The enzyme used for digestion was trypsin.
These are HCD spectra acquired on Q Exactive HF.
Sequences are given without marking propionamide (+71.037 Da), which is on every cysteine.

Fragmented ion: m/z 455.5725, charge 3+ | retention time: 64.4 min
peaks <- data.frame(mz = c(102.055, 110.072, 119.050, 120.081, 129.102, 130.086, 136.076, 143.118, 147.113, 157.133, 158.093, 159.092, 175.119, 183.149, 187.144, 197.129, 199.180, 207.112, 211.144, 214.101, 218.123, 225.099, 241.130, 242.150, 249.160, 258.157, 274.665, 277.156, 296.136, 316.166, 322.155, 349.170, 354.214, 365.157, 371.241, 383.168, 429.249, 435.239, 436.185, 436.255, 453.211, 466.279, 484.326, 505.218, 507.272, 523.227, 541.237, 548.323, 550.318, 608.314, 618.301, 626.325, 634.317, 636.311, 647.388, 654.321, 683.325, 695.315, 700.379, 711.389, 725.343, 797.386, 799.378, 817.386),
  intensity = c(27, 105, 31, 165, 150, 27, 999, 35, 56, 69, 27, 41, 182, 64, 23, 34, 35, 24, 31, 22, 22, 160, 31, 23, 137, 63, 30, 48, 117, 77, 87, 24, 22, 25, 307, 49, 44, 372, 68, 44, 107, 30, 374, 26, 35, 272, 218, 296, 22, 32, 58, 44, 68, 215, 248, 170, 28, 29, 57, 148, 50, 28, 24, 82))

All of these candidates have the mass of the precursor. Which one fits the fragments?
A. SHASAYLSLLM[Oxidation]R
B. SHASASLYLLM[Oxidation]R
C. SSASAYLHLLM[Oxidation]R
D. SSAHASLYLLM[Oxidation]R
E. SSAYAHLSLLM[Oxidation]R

B (SHASASLYLLM[Oxidation]R). The counts of b and y ions that match are 10 for A, 13 for B, 7 for C, 11 for D and 7 for E.

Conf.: almost certain
Ion assignments: 175.12 y1, 322.16 y2, 435.24 y3, 218.12 y3²⁺, 548.32 y4, 274.67 y4²⁺, 711.39 y5, 225.10 b2, 296.14 b3, 383.17 b4, 541.24 b6, 654.32 b7, 817.39 b8, 158.09 y1-NH3, 258.16 y2-CH4SO, 371.24 y3-CH4SO, 484.33 y4-CH4SO, 647.39 y5-CH4SO, 365.16 b4-H2O, 523.23 b6-H2O, 636.31 b7-H2O, 799.38 b8-H2O, 626.33 a7, 249.16 LY-CO internal, 277.16 LY internal, 110.07 Imm-H, 136.08 Imm-Y